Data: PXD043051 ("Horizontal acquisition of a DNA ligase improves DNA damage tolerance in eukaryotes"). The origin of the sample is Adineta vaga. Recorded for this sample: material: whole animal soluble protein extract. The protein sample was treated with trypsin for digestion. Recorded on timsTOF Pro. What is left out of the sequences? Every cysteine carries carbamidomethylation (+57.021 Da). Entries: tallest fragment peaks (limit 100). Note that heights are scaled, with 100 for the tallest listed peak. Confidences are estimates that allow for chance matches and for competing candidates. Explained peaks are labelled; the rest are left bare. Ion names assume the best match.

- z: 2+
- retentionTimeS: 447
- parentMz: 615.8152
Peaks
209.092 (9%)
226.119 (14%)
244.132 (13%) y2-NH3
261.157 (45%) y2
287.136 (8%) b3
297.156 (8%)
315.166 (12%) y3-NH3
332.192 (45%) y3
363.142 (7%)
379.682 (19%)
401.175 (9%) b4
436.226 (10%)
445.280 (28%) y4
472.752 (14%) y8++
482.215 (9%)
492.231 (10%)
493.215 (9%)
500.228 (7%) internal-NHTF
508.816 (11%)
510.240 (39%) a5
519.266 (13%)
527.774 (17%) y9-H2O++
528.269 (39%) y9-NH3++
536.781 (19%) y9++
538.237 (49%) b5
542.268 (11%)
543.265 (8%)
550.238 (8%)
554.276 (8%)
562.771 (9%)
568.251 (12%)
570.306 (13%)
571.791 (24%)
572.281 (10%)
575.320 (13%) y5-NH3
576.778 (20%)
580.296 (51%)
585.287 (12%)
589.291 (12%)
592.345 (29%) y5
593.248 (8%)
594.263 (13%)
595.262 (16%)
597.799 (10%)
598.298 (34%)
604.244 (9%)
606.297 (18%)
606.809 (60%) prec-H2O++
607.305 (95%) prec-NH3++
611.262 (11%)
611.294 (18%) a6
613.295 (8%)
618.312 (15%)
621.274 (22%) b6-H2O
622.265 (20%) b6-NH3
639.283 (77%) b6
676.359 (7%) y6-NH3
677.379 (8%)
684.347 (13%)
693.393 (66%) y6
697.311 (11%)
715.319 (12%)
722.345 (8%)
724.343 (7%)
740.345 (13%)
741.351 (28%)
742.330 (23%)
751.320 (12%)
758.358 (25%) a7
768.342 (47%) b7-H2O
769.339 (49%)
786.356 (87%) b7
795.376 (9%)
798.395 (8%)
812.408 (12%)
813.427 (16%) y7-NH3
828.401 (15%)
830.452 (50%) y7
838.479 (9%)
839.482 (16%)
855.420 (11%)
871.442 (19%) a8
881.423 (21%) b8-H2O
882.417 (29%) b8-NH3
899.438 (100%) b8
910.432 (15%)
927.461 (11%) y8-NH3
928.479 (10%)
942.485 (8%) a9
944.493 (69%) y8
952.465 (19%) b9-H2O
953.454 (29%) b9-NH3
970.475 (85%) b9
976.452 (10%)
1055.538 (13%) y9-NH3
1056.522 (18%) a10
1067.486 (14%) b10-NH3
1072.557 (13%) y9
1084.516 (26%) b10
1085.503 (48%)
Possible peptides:
1. SAQNHTFIANK, 99%
PTMs: none | Formula: C53H83N17O17 | Monoisotopic mass: 1229.6153 Da | Explained intensity: 64% | Observed mass: 1229.616 Da